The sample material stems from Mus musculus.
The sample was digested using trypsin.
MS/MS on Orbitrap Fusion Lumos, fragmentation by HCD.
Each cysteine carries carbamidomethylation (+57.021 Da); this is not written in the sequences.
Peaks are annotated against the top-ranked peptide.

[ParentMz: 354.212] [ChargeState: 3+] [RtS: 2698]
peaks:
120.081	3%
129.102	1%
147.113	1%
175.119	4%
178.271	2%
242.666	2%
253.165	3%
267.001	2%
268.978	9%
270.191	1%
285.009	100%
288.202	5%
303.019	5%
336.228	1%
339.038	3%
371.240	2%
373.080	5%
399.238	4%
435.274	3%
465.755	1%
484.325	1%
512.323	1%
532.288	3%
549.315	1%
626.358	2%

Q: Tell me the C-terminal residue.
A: Arginine [R].

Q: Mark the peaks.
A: [(120.081, "immonium F"), (175.119, "y1"), (253.165, "b2-NH3"), (270.191, "b2"), (288.202, "y2"), (371.240, "a3"), (399.238, "b3"), (435.274, "y3"), (465.755, "y7-NH3^2"), (484.325, "a4"), (512.323, "b4"), (532.288, "y4-NH3"), (549.315, "y4"), (626.358, "b5")]

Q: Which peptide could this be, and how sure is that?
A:
#1 LRELNFLR, high, 99%

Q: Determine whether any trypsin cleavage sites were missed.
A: Yes: after R2 (1 in all).

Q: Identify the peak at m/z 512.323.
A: It is b4 at m/z 512.323: the first 4 residues (LREL), charge 1+.

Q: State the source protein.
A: Peroxisomal acyl-coenzyme A oxidase 3 (Acox3, Q9EPL9), residues 74 to 81.